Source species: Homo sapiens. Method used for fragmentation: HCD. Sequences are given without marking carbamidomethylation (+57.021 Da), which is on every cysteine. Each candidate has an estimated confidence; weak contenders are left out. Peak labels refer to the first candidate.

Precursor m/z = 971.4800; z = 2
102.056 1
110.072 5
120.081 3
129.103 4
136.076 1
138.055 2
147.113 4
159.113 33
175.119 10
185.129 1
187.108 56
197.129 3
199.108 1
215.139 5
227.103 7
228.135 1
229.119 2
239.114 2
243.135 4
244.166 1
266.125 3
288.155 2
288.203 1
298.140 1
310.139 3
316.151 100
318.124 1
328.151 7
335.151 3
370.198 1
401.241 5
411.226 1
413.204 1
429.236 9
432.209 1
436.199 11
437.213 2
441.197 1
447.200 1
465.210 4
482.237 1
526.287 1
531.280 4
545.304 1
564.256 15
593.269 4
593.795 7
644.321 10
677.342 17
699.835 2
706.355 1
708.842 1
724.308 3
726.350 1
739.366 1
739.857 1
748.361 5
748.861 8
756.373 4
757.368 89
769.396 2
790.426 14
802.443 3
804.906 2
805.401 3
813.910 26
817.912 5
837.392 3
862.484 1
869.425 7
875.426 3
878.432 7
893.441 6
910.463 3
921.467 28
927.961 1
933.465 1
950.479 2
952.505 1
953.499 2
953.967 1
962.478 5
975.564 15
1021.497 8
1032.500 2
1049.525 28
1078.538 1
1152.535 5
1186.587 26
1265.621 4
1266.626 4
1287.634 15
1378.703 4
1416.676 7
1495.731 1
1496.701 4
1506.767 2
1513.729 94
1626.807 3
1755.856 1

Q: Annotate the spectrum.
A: 175.119 y1 +R | 335.151 y2 +C | 436.199 y3 +T | 564.256 y4 +Q | 677.342 y5 +L | 790.426 y6 +L | 921.467 y7 +M | 1049.525 y8 +Q | 1186.587 y9 +H | 593.795 y9++ | 1287.634 y10 +T | 644.321 y10++ | 1416.676 y11 +E | 708.842 y11++ | 1513.729 y12 +P | 757.368 y12++ | 1626.807 y13 +L | 813.910 y13++ | 1755.856 y14 +E | 878.432 y14++ | 927.961 y15++ +V | 187.108 b2 +SV | 316.151 b3 +E | 429.236 b4 +L | 526.287 b5 +P | 756.373 b7 +ET | 893.441 b8 +H | 1021.497 b9 +Q | 1152.535 b10 +M | 1265.621 b11 +L | 1378.703 b12 +L | 1506.767 b13 +Q | 318.124 y2-NH3 | 1032.500 y8-NH3 | 699.835 y11-H2O++ | 1495.731 y12-H2O | 1496.701 y12-NH3 | 748.361 y12-H2O++ | 748.861 y12-NH3++ | 804.906 y13-H2O++ | 805.401 y13-NH3++ | 869.425 y14-H2O++ | 298.140 b3-H2O | 411.226 b4-H2O | 875.426 b8-H2O | 159.113 a2 | 288.155 a3 | 401.241 a4 | 962.478 precursor-H2O++ | 199.108 internal PE-CO | 215.139 internal EL-CO | 227.103 internal PE | 229.119 internal VE | 239.114 internal TH | 243.135 internal EL | 266.125 internal HQ | 310.139 internal PET-H2O | 328.151 internal PET | 465.210 internal PETH | 593.269 internal PETHQ | 724.308 internal PETHQM | 102.056 immonium E | 110.072 immonium H | 1266.626 b11 isotope

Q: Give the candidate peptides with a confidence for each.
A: SVELPETHQMLLQTCR
Conf.: near certain
Also possible: none

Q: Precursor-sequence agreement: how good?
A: +0.3 ppm, based on a calculated m/z of 971.4797.